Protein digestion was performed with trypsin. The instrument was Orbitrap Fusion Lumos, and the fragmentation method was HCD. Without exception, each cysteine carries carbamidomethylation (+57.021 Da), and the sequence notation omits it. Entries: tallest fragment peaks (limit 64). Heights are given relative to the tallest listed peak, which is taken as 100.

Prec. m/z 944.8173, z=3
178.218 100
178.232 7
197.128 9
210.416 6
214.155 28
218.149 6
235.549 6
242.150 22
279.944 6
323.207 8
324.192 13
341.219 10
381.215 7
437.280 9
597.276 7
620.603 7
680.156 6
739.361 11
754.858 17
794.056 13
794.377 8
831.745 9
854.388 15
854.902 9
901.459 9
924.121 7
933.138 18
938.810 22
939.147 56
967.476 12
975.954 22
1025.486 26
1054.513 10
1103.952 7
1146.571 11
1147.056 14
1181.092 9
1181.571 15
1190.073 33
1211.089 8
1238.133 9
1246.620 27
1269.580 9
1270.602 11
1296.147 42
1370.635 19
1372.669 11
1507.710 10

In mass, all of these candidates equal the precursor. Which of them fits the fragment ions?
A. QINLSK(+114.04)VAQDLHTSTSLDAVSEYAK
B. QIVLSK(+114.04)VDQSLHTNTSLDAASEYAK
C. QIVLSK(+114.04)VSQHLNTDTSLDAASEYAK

B, i.e. QIVLSK(+114.04)VDQSLHTNTSLDAASEYAK. Matched ions (b and y): 6 for A, 17 for B and 15 for C.

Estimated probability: 0.99
Assigned peaks: 218.149 is y2 | 381.215 is y3 | 739.361 is y7 | 854.388 is y8 | 967.476 is y9 | 1054.513 is y10 | 1269.580 is y12 | 1370.635 is y13 | 1507.710 is y14 | 975.954 is y18^2 | 1025.486 is y19^2 | 1146.571 is y20^2 | 1190.073 is y21^2 | 1246.620 is y22^2 | 1296.147 is y23^2 | 242.150 is b2 | 341.219 is b3 | 1181.571 is y21-17^2 | 323.207 is b3-18 | 324.192 is b3-17 | 437.280 is b4-17 | 214.155 is a2 | 938.810 is precursor-18^3 | 939.147 is precursor-17^3